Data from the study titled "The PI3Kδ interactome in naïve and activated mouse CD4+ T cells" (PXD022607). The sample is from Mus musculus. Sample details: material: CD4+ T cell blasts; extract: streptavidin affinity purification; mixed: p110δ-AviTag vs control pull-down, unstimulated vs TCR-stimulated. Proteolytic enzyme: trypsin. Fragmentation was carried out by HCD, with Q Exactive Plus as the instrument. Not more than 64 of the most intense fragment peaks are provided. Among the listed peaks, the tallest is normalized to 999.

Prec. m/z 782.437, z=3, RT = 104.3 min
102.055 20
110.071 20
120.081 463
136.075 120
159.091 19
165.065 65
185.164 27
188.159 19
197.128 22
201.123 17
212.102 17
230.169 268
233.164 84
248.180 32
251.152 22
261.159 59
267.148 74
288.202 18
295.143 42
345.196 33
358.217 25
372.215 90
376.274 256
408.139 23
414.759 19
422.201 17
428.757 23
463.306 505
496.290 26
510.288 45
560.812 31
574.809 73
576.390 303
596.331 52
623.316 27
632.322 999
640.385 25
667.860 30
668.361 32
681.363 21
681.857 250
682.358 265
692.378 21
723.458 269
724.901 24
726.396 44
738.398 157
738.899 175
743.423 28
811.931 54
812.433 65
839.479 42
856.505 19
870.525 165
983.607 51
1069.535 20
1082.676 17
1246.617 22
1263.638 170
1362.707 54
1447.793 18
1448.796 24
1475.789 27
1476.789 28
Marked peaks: 376.274 [y1]; 463.306 [y2]; 576.390 [y3]; 723.458 [y4]; 870.525 [y5]; 983.607 [y6]; 1082.676 [y7]; 345.196 [b1]; 251.152 [b2++]; 743.423 [b4]; 372.215 [b4++]; 856.505 [b5]; 428.757 [b5++]; 510.288 [b6++]; 574.809 [b7++]; 1263.638 [b8]; 632.322 [b8++]; 1362.707 [b9]; 681.857 [b9++]; 1475.789 [b10]; 738.398 [b10++]; 811.931 [b11++]; 726.396 [b4-NH3]; 839.479 [b5-NH3]; 1246.617 [b8-NH3]; 623.316 [b8-H2O++]; 1447.793 [a10]; 201.123 [int. LS]; 233.164 [int. LF-CO]; 261.159 [int. LF]; 267.148 [int. FF-CO]; 295.143 [int. FF]; 408.139 [int. YED]; 102.055 [E immonium]; 120.081 [F immonium]; 136.075 [Y immonium]; 230.169 [whole tag]; 682.358 [b9++ iso1]; 738.899 [b10++ iso1]; 812.433 [b11++ iso1]; 1448.796 [a10 iso1]; 1476.789 [b10 iso1]
Top candidate: (tmt)-DRLEIYEDVLFFLSK(tmt)
Reliability: high
Mods: a TMT 6/10/11-plex tag on the N-terminus and a TMT 6/10/11-plex tag on K15
Chemical formula: C105[13C]8H175N21[15N]2O30
Calculated monoisotopic mass: 2344.3084 Da
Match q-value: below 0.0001
Source protein: Pre-mRNA-processing factor 40 homolog A (Prpf40a, Q9R1C7)
Organism: Mus musculus
Order not shown by the fragments: L3-E4